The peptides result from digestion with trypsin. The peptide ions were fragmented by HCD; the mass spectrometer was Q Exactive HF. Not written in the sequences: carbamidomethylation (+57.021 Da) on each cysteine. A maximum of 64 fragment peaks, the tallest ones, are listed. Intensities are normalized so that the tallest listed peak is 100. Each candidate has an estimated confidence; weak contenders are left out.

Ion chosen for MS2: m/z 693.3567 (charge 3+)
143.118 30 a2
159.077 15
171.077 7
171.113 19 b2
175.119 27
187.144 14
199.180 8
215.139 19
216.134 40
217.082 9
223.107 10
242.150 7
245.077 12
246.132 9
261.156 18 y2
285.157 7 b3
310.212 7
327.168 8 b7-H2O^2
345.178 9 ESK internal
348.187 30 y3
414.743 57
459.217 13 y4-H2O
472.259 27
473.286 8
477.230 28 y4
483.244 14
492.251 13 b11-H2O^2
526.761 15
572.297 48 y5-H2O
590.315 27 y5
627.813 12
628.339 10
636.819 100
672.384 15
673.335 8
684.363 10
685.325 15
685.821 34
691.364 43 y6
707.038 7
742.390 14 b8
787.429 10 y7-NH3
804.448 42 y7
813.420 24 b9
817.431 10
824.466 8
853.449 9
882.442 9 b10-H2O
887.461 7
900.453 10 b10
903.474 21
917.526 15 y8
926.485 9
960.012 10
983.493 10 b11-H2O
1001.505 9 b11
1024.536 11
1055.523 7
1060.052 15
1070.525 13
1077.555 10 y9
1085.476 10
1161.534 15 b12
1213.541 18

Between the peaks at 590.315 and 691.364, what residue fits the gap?
The gap is 101.049, which matches threonine (T), residue mass 101.048.

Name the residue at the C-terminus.
N, that is, asparagine.

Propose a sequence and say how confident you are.
AVNNKGSAASTCILTIESKN
Est. probability: 99%
Other possibilities: none

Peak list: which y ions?
y2, y3, y4, y5, y6, y7, y8 and y9.